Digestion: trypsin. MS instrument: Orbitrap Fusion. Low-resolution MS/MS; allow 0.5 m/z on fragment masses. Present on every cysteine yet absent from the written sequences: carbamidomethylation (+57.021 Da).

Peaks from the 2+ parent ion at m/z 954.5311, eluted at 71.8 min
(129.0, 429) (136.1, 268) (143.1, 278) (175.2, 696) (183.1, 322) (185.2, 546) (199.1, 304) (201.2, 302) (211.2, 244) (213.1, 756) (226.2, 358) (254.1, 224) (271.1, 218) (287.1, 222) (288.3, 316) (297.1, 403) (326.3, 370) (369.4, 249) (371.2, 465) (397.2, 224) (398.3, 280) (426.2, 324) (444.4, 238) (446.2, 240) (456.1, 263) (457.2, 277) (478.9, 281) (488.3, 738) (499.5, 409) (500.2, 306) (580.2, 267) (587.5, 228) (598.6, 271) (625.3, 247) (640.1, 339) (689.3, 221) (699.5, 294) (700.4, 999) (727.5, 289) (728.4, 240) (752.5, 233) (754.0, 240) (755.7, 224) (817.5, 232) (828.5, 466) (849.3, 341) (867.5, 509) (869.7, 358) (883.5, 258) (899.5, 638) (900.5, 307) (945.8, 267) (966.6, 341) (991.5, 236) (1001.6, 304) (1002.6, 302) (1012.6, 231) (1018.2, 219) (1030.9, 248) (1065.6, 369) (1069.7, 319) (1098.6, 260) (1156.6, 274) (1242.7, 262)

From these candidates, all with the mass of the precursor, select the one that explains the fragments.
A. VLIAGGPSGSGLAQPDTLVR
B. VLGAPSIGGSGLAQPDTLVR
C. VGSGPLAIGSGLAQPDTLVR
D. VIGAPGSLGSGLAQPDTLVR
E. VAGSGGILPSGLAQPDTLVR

A

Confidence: confident
Fragment matches:
ion	m/z
y1	175.2
y4	488.3
y6	700.4
y7	828.5
y8	899.5
y9	1012.6
y10	1069.7
y11	1156.6
y14^2+	699.5
b2	213.1
b3	326.3
b4	397.2
b9	752.5
b12-18	991.5
a2	185.2
a4 or y3-18	369.4
p-18^2+	945.8
y8 isotope	900.5